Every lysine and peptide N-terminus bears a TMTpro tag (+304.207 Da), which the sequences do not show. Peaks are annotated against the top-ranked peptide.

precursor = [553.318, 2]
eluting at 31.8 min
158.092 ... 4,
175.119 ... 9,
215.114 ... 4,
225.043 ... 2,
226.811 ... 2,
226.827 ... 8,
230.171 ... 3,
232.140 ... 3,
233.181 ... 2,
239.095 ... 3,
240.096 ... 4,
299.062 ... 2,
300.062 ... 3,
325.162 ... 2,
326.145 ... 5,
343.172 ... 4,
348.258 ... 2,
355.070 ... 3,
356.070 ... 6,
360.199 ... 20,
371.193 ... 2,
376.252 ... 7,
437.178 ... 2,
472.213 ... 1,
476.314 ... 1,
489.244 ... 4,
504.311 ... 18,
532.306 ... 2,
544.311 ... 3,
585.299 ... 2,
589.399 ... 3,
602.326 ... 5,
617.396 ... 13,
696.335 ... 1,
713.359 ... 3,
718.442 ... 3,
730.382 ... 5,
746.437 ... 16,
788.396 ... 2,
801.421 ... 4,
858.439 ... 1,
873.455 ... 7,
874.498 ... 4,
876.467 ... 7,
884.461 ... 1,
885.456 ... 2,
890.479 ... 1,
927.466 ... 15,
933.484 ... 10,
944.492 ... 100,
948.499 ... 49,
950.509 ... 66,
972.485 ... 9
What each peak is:
| m/z | ion |
|---|---|
| 175.119 | y1 +R |
| 232.140 | y2 +G |
| 360.199 | y3 +Q |
| 489.244 | y4 +E |
| 602.326 | y5 +L |
| 730.382 | y6 +Q |
| 376.252 | b1 +A |
| 504.311 | b2 +Q |
| 617.396 | b3 +L |
| 746.437 | b4 +E |
| 874.498 | b5 +Q |
| 158.092 | y1-NH3 |
| 215.114 | y2-NH3 |
| 343.172 | y3-NH3 |
| 472.213 | y4-NH3 |
| 585.299 | y5-NH3 |
| 713.359 | y6-NH3 |
| 348.258 | a1 |
| 476.314 | a2 |
| 589.399 | a3 |
| 718.442 | a4 |
| 544.311 | p-H2O²⁺ |
| 371.193 | internal QLE |
Candidates, best first:
  AQLEQGR | 99%
Modifications: only the fixed ones
Elemental formula: C40[13C]7H81N13[15N]2O15
Bond coverage: 6 of 6
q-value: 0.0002
Order taken from the database: none

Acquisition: Peptides were produced with trypsin as the protease. The measurements were made on Orbitrap Fusion Lumos.